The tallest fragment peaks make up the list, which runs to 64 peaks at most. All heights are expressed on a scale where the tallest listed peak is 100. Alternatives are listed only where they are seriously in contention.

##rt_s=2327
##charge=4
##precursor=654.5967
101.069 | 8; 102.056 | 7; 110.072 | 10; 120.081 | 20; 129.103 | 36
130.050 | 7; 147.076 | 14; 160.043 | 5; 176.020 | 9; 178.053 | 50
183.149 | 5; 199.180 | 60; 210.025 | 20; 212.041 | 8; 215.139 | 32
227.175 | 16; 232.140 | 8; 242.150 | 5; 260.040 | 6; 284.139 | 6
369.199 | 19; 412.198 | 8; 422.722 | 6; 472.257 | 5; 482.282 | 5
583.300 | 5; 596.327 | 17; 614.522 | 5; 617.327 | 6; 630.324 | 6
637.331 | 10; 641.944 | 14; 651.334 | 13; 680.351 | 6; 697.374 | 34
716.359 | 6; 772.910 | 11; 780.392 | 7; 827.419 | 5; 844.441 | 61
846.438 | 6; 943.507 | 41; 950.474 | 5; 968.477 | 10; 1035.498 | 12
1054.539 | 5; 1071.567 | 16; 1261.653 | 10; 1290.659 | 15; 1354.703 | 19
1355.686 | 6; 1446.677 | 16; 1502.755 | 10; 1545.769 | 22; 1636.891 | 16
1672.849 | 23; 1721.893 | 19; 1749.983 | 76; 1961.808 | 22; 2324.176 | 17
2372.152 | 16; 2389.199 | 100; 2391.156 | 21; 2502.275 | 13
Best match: IIGGQKAKM(+15.99)GNFPWQVFTNIHGR (prob. 99%)
PTMs: oxidation on M9; Formula: C119H183N35O30S; Monoisotopic mass: 2614.3591 Da; Bond coverage: 12 of 22; Species: Homo sapiens; Measured neutral mass: 2614.358 Da; Stretches of unproven order: G3-Q5, K6-F12, P13-W14, G22-R23
Annotation: 232.14 is y2; 369.20 is y3; 482.28 is y4; 596.33 is y5; 697.37 is y6; 844.44 is y7; 422.72 is y7²⁺; 943.51 is y8; 472.26 is y8²⁺; 1071.57 is y9; 1354.70 is y11; 716.36 is y18³⁺; 2389.20 is y21; 2502.28 is y22; 227.18 is b2; 1261.65 is b12; 772.91 is b14²⁺; 1672.85 is b15; 680.35 is y6-NH3; 827.42 is y7-NH3; 1054.54 is y9-NH3; 2372.15 is y21-NH3; 199.18 is a2; 284.14 is int(PW); 412.20 is int(PWQ); 101.07 is imm. Q; 110.07 is imm. H; 120.08 is imm. F

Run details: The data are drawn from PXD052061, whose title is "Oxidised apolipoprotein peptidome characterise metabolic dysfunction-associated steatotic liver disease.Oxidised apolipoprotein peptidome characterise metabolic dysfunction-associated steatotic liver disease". Origin (species): Homo sapiens. Sample conditions: material: serum. The analysis was done without digesting the sample with a protease. Spectrometer: Q Exactive.